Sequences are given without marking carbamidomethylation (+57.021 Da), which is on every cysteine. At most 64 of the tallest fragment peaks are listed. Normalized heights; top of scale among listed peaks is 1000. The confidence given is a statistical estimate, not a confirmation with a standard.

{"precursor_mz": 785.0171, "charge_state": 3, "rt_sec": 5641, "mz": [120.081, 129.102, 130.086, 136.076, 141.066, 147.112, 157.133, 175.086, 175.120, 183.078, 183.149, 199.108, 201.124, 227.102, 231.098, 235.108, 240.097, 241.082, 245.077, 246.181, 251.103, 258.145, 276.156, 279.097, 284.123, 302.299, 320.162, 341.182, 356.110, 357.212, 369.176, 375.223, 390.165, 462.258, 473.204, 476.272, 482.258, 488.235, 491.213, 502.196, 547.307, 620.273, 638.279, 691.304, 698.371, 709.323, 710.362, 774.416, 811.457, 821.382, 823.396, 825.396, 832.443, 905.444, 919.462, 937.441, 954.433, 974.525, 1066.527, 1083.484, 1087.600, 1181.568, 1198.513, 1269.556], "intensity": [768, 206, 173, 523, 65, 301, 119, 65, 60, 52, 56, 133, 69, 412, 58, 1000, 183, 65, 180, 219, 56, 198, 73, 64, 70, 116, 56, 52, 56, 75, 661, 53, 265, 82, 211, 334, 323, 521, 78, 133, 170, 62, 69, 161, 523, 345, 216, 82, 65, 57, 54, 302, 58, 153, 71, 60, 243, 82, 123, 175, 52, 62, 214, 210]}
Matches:
* DFPEYTFAIADEEDYATEVK: secure, 99%
PTMs: none; Mass error: -1.1 ppm; Explained intensity: 57%; Bond coverage: 10 of 19; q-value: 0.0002; Protein: Protein disulfide-isomerase A4 (Pdia4, P08003); Taxon: Mus musculus; Precursor neutral mass: 2352.029 Da; Residues whose order the peaks leave open: D1-I9, D14-Y15
Fragment annotation:
ion	m/z
a2	235.108
Imm-F	120.081
Imm-Y	136.076
PE internal	227.102
PEYTFA internal	709.323
y4	476.272
y7	825.396
y1	147.112
PEY internal	390.165
y8	954.433
y2	246.181
y10	1198.513
y11	1269.556
y1-H2O	129.102
DE internal	245.077
y9	1083.484
y1-NH3	130.086
y5	547.307
PE-CO internal	199.108
PEYT internal	491.213
y3-H2O	357.212
PEYTF internal	638.279
DY internal	279.097
TE internal	231.098
TFA internal	320.162
DY-CO internal	251.103
y3	375.223

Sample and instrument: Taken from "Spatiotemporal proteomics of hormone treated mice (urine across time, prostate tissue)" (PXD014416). Species: Mus musculus. The protein sample was treated with trypsin for digestion. The mass spectrometer used was Q Exactive, with HCD as the fragmentation method.